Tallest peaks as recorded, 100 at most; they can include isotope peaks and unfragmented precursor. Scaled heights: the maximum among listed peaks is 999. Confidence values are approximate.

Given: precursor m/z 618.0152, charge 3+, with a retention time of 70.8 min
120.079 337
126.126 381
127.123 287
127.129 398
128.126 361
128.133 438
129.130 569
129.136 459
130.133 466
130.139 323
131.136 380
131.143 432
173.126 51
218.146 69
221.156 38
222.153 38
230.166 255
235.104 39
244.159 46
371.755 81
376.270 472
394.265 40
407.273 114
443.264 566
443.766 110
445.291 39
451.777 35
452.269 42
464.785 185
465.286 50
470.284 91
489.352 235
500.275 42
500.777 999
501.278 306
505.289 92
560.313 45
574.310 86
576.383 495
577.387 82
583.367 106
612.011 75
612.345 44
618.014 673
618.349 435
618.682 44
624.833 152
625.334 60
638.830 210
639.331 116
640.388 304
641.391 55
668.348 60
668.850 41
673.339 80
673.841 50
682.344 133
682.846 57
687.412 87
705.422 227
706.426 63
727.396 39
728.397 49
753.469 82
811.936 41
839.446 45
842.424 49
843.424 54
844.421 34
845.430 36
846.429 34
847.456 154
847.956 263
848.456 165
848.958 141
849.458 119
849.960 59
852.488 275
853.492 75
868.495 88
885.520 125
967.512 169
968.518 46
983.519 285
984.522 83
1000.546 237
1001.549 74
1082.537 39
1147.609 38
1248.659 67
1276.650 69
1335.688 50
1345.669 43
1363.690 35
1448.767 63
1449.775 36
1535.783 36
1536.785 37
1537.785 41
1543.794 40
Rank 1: (+229.16)-TRLGLDDFESLK(+229.16) (0.99)
Mods: a TMT 6/10/11-plex tag on the N-terminus and a TMT 6/10/11-plex tag on K12
Formula: C77[13C]8H140N18[15N]2O25
Calculated monoisotopic mass: 1851.0508 Da
Mass error: -14.6 ppm
Share of listed intensity explained: 82%
Backbone bonds with an ion: 8 of 11
Source protein: Serine/threonine-protein kinase 38-like (Stk38l, Q7TSE6)
Protein's organism: Mus musculus
Precursor neutral mass: 1851.024 Da
Ion assignments:
* 120.079 = F immonium
* 126.126 = reporter
* 127.123 = reporter
* 127.129 = reporter
* 128.126 = reporter
* 128.133 = reporter
* 129.130 = reporter
* 129.136 = reporter
* 130.133 = reporter
* 130.139 = reporter
* 131.136 = reporter
* 131.143 = reporter
* 230.166 = tag ion
* 244.159 = b(2)(2+)
* 376.270 = y(1)
* 443.264 = b(6)(2+)
* 443.766 = b(6)(2+) M+1
* 470.284 = b(2)-NH3
* 489.352 = y(2)
* 500.777 = b(7)(2+)
* 501.278 = b(7)(2+) M+1
* 574.310 = b(8)(2+)
* 576.383 = y(3)
* 577.387 = y(3) M+1
* 583.367 = b(3)-NH3
* 612.011 = precursor-H2O(3+)
* 612.345 = precursor-H2O(3+) M+1
* 618.014 = precursor(3+)
* 618.349 = precursor(3+) M+1
* 618.682 = precursor(3+) M+2
* 638.830 = b(9)(2+)
* 639.331 = b(9)(2+) M+1
* 640.388 = b(4)-NH3
* 641.391 = b(4)-NH3 M+1
* 673.339 = b(10)-H2O(2+)
* 673.841 = b(10)-H2O(2+) M+1
* 682.344 = b(10)(2+)
* 682.846 = b(10)(2+) M+1
* 687.412 = y(4)-H2O
* 705.422 = y(4)
* 706.426 = y(4) M+1
* 753.469 = b(5)-NH3
* 852.488 = y(5)
* 853.492 = y(5) M+1
* 868.495 = b(6)-NH3
* 885.520 = b(6)
* 967.512 = y(6)
* 968.518 = y(6) M+1
* 983.519 = b(7)-NH3
* 984.522 = b(7)-NH3 M+1
* 1000.546 = b(7)
* 1001.549 = b(7) M+1
* 1082.537 = y(7)
* 1147.609 = b(8)
* 1248.659 = a(9)
* 1276.650 = b(9)
* 1335.688 = a(10)
* 1345.669 = b(10)-H2O
* 1363.690 = b(10)

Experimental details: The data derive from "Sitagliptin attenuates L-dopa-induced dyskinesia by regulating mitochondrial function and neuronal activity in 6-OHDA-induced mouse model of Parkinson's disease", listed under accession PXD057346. Source species: Mus musculus. Recorded for this sample: run type: fraction series; material: striatum; mixed conditions: vehicle + L-dopa and sitagliptin + L-dopa; fraction: fraction 03. Proteins were proteolysed with trypsin. Instrument: Orbitrap Exploris 240; fragmentation: HCD.